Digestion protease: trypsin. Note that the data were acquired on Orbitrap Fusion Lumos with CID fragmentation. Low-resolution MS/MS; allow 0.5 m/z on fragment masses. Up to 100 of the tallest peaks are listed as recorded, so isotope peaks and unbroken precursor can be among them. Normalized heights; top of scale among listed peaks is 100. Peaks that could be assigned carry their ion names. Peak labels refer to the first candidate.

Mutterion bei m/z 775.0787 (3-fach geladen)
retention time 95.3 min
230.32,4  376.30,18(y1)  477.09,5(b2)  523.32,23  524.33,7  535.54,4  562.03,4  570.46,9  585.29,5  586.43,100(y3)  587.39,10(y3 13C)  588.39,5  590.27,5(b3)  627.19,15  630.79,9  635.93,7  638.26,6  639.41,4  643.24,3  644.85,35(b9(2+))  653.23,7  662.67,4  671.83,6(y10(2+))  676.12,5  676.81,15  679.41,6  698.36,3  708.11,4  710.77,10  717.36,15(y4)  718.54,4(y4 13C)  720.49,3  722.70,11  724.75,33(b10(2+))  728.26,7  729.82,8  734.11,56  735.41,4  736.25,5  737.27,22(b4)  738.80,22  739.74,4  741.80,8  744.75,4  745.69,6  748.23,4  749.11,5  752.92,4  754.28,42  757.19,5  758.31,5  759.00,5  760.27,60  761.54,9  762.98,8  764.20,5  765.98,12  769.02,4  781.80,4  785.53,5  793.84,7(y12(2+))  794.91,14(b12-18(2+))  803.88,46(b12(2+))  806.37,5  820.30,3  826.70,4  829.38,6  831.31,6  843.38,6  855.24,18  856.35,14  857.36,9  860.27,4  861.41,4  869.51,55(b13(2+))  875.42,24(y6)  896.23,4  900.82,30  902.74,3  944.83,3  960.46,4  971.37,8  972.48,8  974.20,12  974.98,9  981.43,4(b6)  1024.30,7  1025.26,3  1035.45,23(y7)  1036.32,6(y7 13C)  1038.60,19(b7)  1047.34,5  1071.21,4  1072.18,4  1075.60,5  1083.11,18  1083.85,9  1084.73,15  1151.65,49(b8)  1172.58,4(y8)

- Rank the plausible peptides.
  (tmt)-SC(cam)LFPFGLHC(cam)TGMPIK(tmt)
Confidence: 99%